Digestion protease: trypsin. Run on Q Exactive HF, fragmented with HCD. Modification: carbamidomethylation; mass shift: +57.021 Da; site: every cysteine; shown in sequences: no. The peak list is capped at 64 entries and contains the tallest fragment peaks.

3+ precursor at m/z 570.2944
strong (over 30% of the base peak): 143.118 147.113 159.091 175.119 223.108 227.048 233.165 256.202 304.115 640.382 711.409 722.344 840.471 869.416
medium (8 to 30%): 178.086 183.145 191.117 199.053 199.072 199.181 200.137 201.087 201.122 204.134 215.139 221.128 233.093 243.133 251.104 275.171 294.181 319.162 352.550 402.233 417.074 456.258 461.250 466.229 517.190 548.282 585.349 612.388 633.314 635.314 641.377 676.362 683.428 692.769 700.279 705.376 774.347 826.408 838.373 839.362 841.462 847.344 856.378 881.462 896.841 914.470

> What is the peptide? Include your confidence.
RLDALAAEFSSSWQK
Confidence: confident

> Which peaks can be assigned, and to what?
mz,ion
147.113,y1
275.171,y2
461.250,y3
548.282,y4
635.314,y5
722.344,y6
869.416,y7
456.258,b4
640.382,b6
711.409,b7
159.091,imm. W

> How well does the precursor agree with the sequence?
Theoretical m/z = 570.2933, thus error = +2.0 ppm.